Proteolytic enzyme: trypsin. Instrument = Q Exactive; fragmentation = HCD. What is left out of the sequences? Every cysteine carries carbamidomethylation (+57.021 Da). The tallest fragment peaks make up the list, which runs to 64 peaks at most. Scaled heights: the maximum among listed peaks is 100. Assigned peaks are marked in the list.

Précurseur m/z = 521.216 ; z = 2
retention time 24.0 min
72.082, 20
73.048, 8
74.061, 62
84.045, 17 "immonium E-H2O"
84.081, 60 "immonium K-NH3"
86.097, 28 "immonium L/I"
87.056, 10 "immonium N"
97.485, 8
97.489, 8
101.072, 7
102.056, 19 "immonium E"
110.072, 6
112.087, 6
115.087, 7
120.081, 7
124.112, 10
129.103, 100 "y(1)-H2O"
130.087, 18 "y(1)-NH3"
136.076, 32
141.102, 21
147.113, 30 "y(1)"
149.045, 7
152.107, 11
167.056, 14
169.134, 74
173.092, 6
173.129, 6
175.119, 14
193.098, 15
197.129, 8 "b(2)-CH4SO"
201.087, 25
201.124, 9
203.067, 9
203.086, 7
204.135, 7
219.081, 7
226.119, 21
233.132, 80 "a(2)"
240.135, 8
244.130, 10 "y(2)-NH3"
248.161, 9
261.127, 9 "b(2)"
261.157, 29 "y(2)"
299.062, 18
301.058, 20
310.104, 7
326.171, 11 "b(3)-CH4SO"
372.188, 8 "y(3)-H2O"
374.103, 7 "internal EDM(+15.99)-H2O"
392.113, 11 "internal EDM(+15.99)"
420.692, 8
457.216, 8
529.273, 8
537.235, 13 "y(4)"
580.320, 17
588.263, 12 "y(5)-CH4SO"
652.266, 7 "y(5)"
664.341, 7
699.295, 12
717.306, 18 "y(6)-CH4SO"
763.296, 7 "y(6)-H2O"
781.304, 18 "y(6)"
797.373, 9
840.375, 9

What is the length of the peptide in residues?
8 amino acid residues.

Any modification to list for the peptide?
Yes, the peptide has oxidation on M1 and oxidation on M5.

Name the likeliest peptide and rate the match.
#1 M(+15.99)IEDM(+15.99)ENK | very strong, 99%

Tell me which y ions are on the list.
y1, y2, y4, y5 and y6.

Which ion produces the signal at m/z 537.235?
m/z 537.235 is labelled y(4), which refers to the last 4 residues (MENK), charge 1+.

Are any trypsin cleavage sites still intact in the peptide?
None present.

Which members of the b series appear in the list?
b2.